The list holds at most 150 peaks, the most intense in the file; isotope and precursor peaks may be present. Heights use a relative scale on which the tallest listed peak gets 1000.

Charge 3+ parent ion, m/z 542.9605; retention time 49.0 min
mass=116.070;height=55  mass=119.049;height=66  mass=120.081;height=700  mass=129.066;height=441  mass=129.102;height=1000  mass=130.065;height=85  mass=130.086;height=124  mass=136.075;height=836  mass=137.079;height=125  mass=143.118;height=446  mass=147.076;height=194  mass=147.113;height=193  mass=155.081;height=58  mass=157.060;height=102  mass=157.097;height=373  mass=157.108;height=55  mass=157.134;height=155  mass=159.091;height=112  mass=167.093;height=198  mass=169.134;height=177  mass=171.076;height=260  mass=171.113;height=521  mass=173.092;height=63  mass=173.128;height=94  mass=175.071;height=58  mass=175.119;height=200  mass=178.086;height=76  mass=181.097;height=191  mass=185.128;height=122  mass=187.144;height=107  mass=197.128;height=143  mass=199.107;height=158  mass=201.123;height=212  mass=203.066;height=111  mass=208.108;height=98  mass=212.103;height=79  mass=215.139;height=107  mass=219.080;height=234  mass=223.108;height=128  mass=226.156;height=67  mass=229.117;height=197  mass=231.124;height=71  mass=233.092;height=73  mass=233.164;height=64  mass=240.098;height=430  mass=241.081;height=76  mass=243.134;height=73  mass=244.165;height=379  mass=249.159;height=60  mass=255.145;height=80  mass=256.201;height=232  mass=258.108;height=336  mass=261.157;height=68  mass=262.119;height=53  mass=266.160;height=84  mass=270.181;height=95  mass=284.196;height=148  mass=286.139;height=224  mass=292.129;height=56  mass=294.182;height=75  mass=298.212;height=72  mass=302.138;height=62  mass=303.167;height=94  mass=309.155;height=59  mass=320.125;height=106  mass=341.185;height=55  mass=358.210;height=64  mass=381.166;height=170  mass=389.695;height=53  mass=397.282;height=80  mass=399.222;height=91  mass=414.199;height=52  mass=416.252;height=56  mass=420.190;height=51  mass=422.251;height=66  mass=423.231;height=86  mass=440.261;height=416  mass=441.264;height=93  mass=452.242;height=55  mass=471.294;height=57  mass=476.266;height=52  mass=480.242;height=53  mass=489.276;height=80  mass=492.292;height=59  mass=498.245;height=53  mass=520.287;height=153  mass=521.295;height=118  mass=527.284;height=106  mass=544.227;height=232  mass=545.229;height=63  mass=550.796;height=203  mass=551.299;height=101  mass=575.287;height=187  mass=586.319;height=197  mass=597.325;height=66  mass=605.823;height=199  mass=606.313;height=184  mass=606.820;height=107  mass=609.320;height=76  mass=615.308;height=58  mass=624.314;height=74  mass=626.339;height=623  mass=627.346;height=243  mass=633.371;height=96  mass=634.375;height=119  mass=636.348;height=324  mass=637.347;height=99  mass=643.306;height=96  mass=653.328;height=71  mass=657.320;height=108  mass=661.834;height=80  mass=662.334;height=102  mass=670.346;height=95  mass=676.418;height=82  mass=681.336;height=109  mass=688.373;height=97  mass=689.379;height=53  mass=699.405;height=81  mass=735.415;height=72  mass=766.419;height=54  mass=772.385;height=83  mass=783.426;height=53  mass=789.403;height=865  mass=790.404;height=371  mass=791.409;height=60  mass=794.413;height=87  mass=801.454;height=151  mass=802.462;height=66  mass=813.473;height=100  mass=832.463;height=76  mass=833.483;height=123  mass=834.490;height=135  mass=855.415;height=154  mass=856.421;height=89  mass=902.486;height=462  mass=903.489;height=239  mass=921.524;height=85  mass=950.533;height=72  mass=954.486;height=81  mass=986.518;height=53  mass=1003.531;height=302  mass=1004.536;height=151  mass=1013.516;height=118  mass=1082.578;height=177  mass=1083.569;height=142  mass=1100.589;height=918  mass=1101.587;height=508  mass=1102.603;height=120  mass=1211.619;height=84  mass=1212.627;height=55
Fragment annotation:
m/z 147.11: y1
m/z 440.26: y3
m/z 626.34: y4
m/z 789.40: y5
m/z 902.49: y6
m/z 1003.53: y7
m/z 1100.59: y8
m/z 550.80: y8^2+
m/z 171.11: b2
m/z 270.18: b3
m/z 399.22: b4
m/z 527.28: b5
m/z 129.10: y1-H2O
m/z 130.09: y1-NH3
m/z 422.25: y3-H2O
m/z 423.23: y3-NH3
m/z 609.32: y4-NH3
m/z 1082.58: y8-H2O
m/z 1211.62: y9-NH3
m/z 605.82: y9-H2O^2+
m/z 670.35: y10-H2O^2+
m/z 143.12: a2
m/z 286.14: internal GVE
m/z 414.20: internal GVEQ
m/z 544.23: internal YWH(cam)
m/z 855.42: internal PTLYWH(cam)
m/z 136.08: immonium Y
m/z 159.09: immonium W
m/z 137.08: immonium Y iso1
m/z 441.26: y3 iso1
m/z 545.23: internal YWH(cam) iso1
m/z 551.30: y8^2+ iso1
m/z 627.35: y4 iso1
m/z 790.40: y5 iso1
m/z 791.41: y5 iso2
m/z 856.42: internal PTLYWH(cam) iso1
m/z 903.49: y6 iso1
m/z 1004.54: y7 iso1
m/z 1101.59: y8 iso1
m/z 1212.63: y9-NH3 iso1
Peptide call: LGVEQPTLYWH(cam)VK (75%); else something else (25%)

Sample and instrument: Source species: Escherichia coli. Digestion protease: trypsin. Run on Q Exactive, fragmented with HCD.